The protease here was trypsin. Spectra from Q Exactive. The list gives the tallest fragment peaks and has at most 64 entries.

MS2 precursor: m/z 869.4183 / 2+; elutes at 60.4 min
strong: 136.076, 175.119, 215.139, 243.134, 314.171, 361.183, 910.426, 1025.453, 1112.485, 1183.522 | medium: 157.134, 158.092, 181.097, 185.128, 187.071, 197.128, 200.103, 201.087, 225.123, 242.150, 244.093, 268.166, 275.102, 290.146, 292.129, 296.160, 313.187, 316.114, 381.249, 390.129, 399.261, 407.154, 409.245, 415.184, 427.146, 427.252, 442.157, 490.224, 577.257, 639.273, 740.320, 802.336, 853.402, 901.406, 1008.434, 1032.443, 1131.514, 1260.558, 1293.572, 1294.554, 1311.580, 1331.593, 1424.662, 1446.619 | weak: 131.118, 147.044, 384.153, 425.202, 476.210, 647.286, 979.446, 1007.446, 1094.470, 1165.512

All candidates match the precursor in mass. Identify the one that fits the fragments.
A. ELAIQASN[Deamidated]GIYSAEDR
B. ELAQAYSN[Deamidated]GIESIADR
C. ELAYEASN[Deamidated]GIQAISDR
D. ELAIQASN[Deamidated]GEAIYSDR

Best fit: A
In terms of matched b and y ions, the counts are 15 for A, 6 for B, 5 for C and 12 for D.

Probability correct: 99%
Assigned peaks:
mz,ion
175.12,y1 +R
290.15,y2 +D
490.22,y4 +AE
577.26,y5 +S
740.32,y6 +Y
853.40,y7 +I
910.43,y8 +G
1025.45,y9 +N[Deamidated]
1112.49,y10 +S
1183.52,y11 +A
1311.58,y12 +Q
1424.66,y13 +I
243.13,b2 +EL
314.17,b3 +A
427.25,b4 +I
158.09,y1-NH3
1007.45,y9-H2O
1008.43,y9-NH3
1094.47,y10-H2O
1165.51,y11-H2O
1293.57,y12-H2O
1294.55,y12-NH3
647.29,y12-H2O 2+
225.12,b2-H2O
296.16,b3-H2O
409.25,b4-H2O
215.14,a2
399.26,a4
157.13,int. LA-CO
185.13,int. LA
200.10,int. QA
201.09,int. AE
242.15,int. IQ
313.19,int. AIQ
316.11,int. AED
136.08,imm(Y)